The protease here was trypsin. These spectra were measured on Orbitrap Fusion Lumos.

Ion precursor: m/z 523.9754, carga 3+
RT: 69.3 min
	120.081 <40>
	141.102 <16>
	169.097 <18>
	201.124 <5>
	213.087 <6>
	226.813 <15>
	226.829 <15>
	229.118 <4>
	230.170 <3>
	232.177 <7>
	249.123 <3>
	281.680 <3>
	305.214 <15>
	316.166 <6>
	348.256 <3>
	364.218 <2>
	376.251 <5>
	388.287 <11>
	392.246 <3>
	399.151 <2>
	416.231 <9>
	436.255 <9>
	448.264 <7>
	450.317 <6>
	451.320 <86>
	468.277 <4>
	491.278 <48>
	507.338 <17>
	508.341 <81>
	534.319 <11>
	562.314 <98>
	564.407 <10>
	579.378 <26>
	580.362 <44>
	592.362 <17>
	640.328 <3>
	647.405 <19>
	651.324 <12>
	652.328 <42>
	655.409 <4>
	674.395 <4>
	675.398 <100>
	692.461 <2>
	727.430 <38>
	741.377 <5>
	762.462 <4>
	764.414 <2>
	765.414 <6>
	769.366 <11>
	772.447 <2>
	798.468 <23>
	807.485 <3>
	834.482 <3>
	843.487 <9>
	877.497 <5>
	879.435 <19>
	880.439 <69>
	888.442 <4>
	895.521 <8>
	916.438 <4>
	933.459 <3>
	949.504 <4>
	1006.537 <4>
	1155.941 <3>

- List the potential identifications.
  1. [TMTpro]-ADALPAFEK[TMTpro], probability 0.99

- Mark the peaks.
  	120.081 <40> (immonium F)
	141.102 <16> (internal-PA-CO)
	169.097 <18> (internal-PA)
	201.124 <5> (unknown)
	213.087 <6> (unknown)
	226.813 <15> (unknown)
	226.829 <15> (unknown)
	229.118 <4> (unknown)
	230.170 <3> (unknown)
	232.177 <7> (unknown)
	249.123 <3> (unknown)
	281.680 <3> (y2-H2O 2+)
	305.214 <15> (whole tag)
	316.166 <6> (internal-PAF)
	348.256 <3> (a1)
	364.218 <2> (y3 2+)
	376.251 <5> (b1)
	388.287 <11> (unknown)
	392.246 <3> (unknown)
	399.151 <2> (unknown)
	416.231 <9> (unknown)
	436.255 <9> (unknown)
	448.264 <7> (y5 2+)
	450.317 <6> (unknown)
	451.320 <86> (y1)
	468.277 <4> (unknown)
	491.278 <48> (b2)
	507.338 <17> (unknown)
	508.341 <81> (unknown)
	534.319 <11> (a3)
	562.314 <98> (b3)
	564.407 <10> (unknown)
	579.378 <26> (unknown)
	580.362 <44> (y2)
	592.362 <17> (unknown)
	640.328 <3> (unknown)
	647.405 <19> (a4)
	651.324 <12> (unknown)
	652.328 <42> (unknown)
	655.409 <4> (unknown)
	674.395 <4> (unknown)
	675.398 <100> (b4)
	692.461 <2> (unknown)
	727.430 <38> (y3)
	741.377 <5> (unknown)
	762.462 <4> (unknown)
	764.414 <2> (unknown)
	765.414 <6> (unknown)
	769.366 <11> (unknown)
	772.447 <2> (b5)
	798.468 <23> (y4)
	807.485 <3> (unknown)
	834.482 <3> (unknown)
	843.487 <9> (b6)
	877.497 <5> (unknown)
	879.435 <19> (unknown)
	880.439 <69> (unknown)
	888.442 <4> (unknown)
	895.521 <8> (y5)
	916.438 <4> (unknown)
	933.459 <3> (unknown)
	949.504 <4> (unknown)
	1006.537 <4> (unknown)
	1155.941 <3> (unknown)

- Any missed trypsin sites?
  No site was missed.